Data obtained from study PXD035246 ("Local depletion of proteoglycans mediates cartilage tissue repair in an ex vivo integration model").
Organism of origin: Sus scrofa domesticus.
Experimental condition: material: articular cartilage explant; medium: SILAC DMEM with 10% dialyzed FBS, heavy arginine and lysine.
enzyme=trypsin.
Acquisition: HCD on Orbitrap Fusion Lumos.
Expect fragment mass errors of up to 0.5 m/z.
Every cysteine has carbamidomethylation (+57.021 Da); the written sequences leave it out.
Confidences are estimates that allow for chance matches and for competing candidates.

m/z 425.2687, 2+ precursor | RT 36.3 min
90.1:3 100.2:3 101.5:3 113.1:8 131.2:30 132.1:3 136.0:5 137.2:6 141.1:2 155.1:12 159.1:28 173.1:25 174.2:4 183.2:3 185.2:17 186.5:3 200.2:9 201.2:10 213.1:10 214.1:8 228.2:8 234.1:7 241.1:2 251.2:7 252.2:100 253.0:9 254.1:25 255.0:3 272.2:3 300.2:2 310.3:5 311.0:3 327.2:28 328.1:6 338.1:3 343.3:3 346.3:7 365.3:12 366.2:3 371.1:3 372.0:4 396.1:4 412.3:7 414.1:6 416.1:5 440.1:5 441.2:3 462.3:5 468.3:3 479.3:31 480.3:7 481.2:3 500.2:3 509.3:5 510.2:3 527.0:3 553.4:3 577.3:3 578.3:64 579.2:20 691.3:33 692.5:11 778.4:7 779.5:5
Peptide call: ASLVNIPK(+8), probability 99%
Modified residues: a heavy SILAC label on K8
Formula: C32[13C]6H68N8[15N]2O11
Calculated monoisotopic mass: 848.5211 Da
Precursor error: +2.1 ppm
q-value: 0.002
Organism: Sus scrofa
Residues whose order the peaks leave open: none
Peak identities:
* 131.2 = a2
* 137.2 = y1-H2O
* 141.1 = b2-H2O
* 155.1 = y1
* 159.1 = b2
* 234.1 = y2-H2O
* 252.2 = y2
* 254.1 = b3-H2O
* 272.2 = b3
* 343.3 = a4
* 365.3 = y3
* 366.2 = y3 M+1
* 462.3 = y4-NH3
* 468.3 = b5-NH3
* 479.3 = y4
* 480.3 = y4 M+1
* 578.3 = y5
* 579.2 = y5 M+1
* 691.3 = y6
* 692.5 = y6 M+1
* 778.4 = y7